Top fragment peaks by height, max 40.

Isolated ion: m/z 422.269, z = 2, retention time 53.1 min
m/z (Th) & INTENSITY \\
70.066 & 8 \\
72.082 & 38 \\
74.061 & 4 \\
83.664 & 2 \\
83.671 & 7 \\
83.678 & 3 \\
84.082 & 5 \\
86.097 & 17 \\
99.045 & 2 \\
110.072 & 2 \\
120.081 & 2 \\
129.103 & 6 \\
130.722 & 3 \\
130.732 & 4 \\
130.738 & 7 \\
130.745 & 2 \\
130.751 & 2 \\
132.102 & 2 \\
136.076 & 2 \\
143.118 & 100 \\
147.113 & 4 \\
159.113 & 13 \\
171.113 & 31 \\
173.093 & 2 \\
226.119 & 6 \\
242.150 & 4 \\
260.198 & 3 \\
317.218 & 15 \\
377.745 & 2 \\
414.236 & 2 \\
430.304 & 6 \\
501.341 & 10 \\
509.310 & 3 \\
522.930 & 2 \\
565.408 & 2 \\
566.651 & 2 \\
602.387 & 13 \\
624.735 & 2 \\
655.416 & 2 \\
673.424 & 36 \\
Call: AVATALGLK (99%)
Modifications: none
Share of listed intensity explained: 80%
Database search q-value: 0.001
Protein: Sideroflexin-3 (SFXN3, Q9BWM7)
Location: 157-165
Protein's organism: Homo sapiens
Neutral mass: 842.523 Da
Order not fixed by the main ion series: A1-V2
Annotation: 72.08 = V immonium; 74.06 = T immonium; 84.08 = K-NH3 immonium; 86.10 = L/I immonium; 129.10 = y1-H2O; 143.12 = a2; 147.11 = y1; 171.11 = b2; 173.09 = internal AT; 242.15 = b3; 260.20 = y2; 317.22 = y3; 377.75 = y8-H2O++; 414.24 = b5; 430.30 = y4; 501.34 = y5; 509.31 = b6-H2O; 602.39 = y6; 655.42 = y7-H2O; 673.42 = y7

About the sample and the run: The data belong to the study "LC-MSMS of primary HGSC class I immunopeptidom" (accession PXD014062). Biological source: Homo sapiens. Experimental condition: material: ovarian tumor tissue; clinical group: high-grade serous ovarian carcinoma; extract: MHC class I immunoprecipitated peptides (W6/32). The peptides were measured without protease digestion. Spectra were acquired on Q Exactive HF.